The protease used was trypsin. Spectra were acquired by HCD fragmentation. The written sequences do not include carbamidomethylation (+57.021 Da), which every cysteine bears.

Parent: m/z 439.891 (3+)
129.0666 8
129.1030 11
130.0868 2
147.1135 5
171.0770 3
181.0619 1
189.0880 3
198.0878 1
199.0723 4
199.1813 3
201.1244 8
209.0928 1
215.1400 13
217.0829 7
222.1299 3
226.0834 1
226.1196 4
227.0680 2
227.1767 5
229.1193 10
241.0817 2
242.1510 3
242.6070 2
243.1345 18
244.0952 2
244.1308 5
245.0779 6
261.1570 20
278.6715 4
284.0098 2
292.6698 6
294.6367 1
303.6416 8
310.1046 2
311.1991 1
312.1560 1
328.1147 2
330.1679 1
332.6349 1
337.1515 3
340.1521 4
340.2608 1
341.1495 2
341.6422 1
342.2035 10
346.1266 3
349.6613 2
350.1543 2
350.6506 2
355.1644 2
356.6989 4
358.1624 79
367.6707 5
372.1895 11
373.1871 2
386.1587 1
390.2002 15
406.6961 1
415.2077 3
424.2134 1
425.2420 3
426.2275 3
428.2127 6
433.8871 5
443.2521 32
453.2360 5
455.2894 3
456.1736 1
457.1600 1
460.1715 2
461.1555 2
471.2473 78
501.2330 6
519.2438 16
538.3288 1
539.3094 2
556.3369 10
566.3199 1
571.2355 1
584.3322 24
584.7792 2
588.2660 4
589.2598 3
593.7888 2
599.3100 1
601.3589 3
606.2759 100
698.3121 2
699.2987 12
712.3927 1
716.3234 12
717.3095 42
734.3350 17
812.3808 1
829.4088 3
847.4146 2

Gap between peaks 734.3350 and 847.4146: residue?
A gap of 113.0796 fits leucine or isoleucine (L/I), residue mass 113.0841.

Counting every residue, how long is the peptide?
The peptide is 11 residues long.

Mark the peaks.
y1-H2O at 129.1030, y1-NH3 at 130.0868, y1 at 147.1135, internal SE-CO at 189.0880, internal SE-H2O at 199.0723, internal LL-CO at 199.1813, internal DL-CO at 201.1244, a2 at 215.1400, internal SE at 217.0829, internal EN-H2O at 226.0834, internal ED-H2O at 227.0680, internal LL at 227.1767, internal DL at 229.1193, internal LQ at 242.1510, b2 at 243.1345, internal EN at 244.0952, y2-NH3 at 244.1308, internal ED at 245.0779, y2 at 261.1570, y5-H2O^2 at 294.6367, y5^2 at 303.6416, internal SEE-H2O at 328.1147, a3 at 330.1679, b3-H2O at 340.1521, internal DLL at 342.2035, internal SEE at 346.1266, b3 at 358.1624, y6^2 at 367.6707, y3-H2O at 372.1895, y3 at 390.2002, y7-H2O^2 at 415.2077, y7^2 at 424.2134, precursor-H2O^3 at 433.8871, a4 at 443.2521, b4-H2O at 453.2360, internal SEEN at 460.1715, b4 at 471.2473, y4-H2O at 501.2330, y4 at 519.2438, a5 at 556.3369, b5-H2O at 566.3199, b5 at 584.3322, y5-H2O at 588.2660, y10-H2O^2 at 593.7888, y5 at 606.2759, b6 at 712.3927, y6-H2O at 716.3234, y6-NH3 at 717.3095, y6 at 734.3350, y7-H2O at 829.4088, y7 at 847.4146

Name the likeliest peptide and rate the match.
* IEDLLQSEENK [0.99]